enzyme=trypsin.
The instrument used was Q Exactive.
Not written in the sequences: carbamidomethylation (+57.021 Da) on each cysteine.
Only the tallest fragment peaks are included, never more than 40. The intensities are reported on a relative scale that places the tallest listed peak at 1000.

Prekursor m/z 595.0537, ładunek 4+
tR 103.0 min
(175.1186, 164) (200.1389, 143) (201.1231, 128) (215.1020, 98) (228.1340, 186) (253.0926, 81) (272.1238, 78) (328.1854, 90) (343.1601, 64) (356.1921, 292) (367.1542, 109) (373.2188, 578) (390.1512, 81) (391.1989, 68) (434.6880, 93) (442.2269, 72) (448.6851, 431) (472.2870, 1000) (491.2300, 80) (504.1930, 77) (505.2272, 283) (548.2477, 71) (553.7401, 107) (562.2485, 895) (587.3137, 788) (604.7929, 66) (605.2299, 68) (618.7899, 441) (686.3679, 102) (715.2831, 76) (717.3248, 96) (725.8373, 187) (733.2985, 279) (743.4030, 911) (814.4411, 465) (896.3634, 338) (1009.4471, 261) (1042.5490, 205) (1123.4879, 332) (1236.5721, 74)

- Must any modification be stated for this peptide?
  Modifications to report: none.

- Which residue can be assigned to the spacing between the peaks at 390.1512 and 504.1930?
  The peaks are 114.0418 apart, matching asparagine (N) with residue mass 114.0429.

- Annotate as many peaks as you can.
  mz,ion
175.1186,y1 +R
373.2188,y3 +PT
472.2870,y4 +V
587.3137,y5 +D
743.4030,y7 +GV
814.4411,y8 +A
1042.5490,y10 +DI
253.0926,b2 +DH
390.1512,b3 +H
504.1930,b4 +N
733.2985,b6 +TQ
367.1542,b6++
896.3634,b7 +Y
448.6851,b7++
1009.4471,b8 +L
505.2272,b8++
1123.4879,b9 +N
562.2485,b9++
1236.5721,b10 +I
618.7899,b10++
725.8373,b12++ +VD
356.1921,y3-NH3
228.1340,y4-NH3++
715.2831,b6-H2O
553.7401,b9-NH3++
717.3248,b12-NH3++
215.1020,VD internal
272.1238,GVD internal
328.1854,IVD internal
343.1601,AGVD internal
391.1989,YLN internal
442.2269,NIVD internal

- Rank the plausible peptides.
  DHHNTQYLNIVDIAGVDVPTR, confident

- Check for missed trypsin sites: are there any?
  None.

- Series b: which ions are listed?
  b2, b3, b4, b6, b7, b8, b9, b10 and b12.

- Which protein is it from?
  NADH dehydrogenase [ubiquinone] iron-sulfur protein 3, mitochondrial (MEDL_313, A0A8S3PMQ7), residues 103 to 123.